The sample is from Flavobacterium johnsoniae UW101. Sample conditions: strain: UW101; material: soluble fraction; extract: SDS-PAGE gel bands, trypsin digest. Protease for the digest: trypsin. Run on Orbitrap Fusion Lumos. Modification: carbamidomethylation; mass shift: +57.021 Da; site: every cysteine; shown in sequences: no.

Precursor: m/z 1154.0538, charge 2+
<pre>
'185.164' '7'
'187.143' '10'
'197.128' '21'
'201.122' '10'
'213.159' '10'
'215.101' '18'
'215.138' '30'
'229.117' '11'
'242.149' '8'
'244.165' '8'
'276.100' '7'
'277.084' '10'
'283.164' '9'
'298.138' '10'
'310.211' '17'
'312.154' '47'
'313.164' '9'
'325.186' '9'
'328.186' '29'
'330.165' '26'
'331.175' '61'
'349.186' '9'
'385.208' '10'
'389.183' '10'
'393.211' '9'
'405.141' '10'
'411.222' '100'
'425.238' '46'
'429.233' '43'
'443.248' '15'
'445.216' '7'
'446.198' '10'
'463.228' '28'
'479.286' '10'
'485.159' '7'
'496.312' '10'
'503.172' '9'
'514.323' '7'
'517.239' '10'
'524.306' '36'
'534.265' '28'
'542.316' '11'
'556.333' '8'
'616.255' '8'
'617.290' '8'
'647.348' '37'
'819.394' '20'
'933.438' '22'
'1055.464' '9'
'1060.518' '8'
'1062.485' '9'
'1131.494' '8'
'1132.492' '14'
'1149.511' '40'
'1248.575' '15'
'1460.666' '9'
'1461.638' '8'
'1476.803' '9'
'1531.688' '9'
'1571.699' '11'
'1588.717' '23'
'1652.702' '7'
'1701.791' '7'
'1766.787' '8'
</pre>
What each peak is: [(349.186, "y2"), (463.228, "y3"), (534.265, "y4"), (647.348, "y5"), (819.394, "y7"), (933.438, "y8"), (1062.485, "y9"), (1149.511, "y10"), (1248.575, "y11"), (1652.702, "y15"), (215.101, "b2"), (328.186, "b3"), (429.233, "b4"), (542.316, "b5"), (331.175, "y2-H2O"), (445.216, "y3-H2O"), (446.198, "y3-NH3"), (517.239, "y4-NH3"), (1131.494, "y10-H2O"), (1132.492, "y10-NH3"), (1460.666, "y13-CH4SO"), (1531.688, "y14-CH4SO"), (1588.717, "y15-CH4SO"), (1701.791, "y16-CH4SO"), (411.222, "b4-H2O"), (524.306, "b5-H2O"), (514.323, "a5"), (187.143, "int(LT-CO)"), (197.128, "int(LT-H2O)"), (201.122, "int(DL-CO)"), (215.138, "int(LT)"), (229.117, "int(DL)"), (242.149, "int(LGA)"), (276.100, "int(GAM(ox))"), (277.084, "int(M(ox)E)"), (312.154, "int(DLT-H2O)"), (330.165, "int(DLT)"), (389.183, "int(LGAM(ox))"), (405.141, "int(GAM(ox)E)"), (443.248, "int(DLTI)")]
Peptide: VDLTILGAM(ox)EVSENGDIANW(ox)K (75%)
Precursor neutral mass: 2306.093 Da